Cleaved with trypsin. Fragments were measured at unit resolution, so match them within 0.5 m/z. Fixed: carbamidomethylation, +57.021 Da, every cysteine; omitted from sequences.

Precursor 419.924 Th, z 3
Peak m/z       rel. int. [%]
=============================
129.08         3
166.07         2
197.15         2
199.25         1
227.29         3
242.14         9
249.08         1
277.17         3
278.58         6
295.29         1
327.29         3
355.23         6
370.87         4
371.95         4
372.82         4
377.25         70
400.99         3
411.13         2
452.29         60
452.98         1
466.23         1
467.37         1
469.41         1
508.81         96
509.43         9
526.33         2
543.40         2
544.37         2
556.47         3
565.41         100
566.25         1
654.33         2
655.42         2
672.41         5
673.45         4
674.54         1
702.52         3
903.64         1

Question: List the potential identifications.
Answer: GAIIYAISPKPK
Certainty: 0.99
Next best: none close

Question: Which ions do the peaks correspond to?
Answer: 370.87 [y7²⁺], 452.29 [y8²⁺], 508.81 [y9²⁺], 565.41 [y10²⁺], 377.25 [y10³⁺], 400.99 [y11³⁺], 242.14 [b3], 702.52 [b7], 227.29 [y2-NH3]